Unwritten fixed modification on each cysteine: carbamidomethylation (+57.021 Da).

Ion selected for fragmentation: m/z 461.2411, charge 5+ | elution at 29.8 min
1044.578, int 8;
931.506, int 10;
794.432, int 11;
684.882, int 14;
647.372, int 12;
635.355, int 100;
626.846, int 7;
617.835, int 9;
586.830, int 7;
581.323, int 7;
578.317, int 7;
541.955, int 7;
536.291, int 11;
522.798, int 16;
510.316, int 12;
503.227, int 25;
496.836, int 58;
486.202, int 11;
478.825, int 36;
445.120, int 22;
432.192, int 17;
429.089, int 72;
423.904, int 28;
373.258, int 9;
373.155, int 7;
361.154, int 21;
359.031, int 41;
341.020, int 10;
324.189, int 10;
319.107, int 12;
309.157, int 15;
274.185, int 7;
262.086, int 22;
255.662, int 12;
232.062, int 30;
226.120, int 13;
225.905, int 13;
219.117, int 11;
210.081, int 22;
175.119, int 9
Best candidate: M[Oxidation]NVAALGNM[Oxidation]VPQLHFHHVVR
ID confidence: secure
PTMs: oxidation on M1 and oxidation on M9; Elemental formula: C101H160N32O26S2; Monoisotopic mass: 2301.1623 Da; Precursor mass error: +3.0 ppm; Backbone bonds with an ion: 15 of 19; Order not fixed by the main ion series: M1-N2, L6-M9
Fragment matches: 175.119 = y1+ | 226.120 = internal PQ | 255.662 = y4++ | 262.086 = b2+ | 274.185 = y2+ | 319.107 = internal GNM[Oxidation] | 324.189 = y5++ | 361.154 = b3+ | 373.258 = y3+ | 423.904 = y10+++ | 432.192 = b4+ | 486.202 = b5-NH3+ | 503.227 = b5+ | 510.316 = y4+ | 522.798 = y8++ | 578.317 = y9-NH3++ | 586.830 = y9++ | 626.846 = y10-NH3++ | 635.355 = y10++ | 647.372 = y5+ | 684.882 = y11++ | 794.432 = y6+ | 931.506 = y7+ | 1044.578 = y8+

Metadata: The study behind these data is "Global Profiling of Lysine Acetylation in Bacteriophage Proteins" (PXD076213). The study profiles lysine acetylation across the proteome of the Acinetobacter baumannii phage vB_AbaM_DLP3. It compares purified phage particles with phage-infected host cells sampled 15 minutes after infection, and tests several protein solubilisation methods (urea, RapiGest, deoxycholate) to improve coverage. The peptides result from digestion with trypsin. These are HCD spectra acquired on Q Exactive HF.